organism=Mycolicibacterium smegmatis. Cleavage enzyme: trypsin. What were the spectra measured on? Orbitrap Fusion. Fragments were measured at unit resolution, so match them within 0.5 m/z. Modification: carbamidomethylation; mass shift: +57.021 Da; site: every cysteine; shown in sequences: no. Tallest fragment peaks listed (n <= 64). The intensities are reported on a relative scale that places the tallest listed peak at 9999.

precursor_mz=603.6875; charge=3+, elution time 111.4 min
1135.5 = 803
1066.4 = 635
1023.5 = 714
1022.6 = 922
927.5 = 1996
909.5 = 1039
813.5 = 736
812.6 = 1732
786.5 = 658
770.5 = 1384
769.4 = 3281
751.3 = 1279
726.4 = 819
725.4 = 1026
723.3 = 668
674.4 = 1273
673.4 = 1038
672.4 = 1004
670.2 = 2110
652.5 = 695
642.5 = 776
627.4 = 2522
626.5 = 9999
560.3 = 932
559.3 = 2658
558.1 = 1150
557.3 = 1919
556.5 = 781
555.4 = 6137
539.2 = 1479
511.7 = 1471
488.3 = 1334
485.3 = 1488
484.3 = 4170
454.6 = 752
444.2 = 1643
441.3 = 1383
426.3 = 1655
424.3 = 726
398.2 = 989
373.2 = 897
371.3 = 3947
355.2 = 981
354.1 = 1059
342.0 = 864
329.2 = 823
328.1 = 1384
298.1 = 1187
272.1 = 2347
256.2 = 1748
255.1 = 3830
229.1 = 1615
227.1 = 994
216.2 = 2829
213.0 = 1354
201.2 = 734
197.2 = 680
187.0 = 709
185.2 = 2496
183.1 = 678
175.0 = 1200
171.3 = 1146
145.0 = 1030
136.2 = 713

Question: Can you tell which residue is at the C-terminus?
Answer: It is arginine (R).

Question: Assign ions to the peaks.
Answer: 145.0 = b2, 216.2 = b3, 255.1 = y2-NH3, 272.1 = y2, 371.3 = y3, 444.2 = b5, 484.3 = y4, 485.3 = y4 iso1, 555.4 = y5, 556.5 = y5 iso1, 557.3 = b6, 626.5 = y6, 627.4 = y6 iso1, 652.5 = b7-H2O, 674.4 = y13-H2O^2, 725.4 = y7, 751.3 = b8-H2O, 769.4 = b8 or b16^2, 812.6 = y8, 813.5 = y8 iso1, 909.5 = y9-H2O, 927.5 = y9, 1022.6 = y10-H2O, 1023.5 = y10-H2O iso1

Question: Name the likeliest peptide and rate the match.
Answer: SGALDIIVIDSVAALVPR
Reliability: confident, 99%

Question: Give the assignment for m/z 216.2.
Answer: m/z 216.2 is assigned as b3, that is, the first 3 residues (SGA), charge 1+.

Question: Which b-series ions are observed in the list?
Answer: b2, b3, b5 and b6.

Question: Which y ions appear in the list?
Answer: y2, y3, y4, y5, y6, y7, y8 and y9.

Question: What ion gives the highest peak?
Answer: m/z 626.5 is identified as y6, representing the last 6 residues (AALVPR), charge 1+.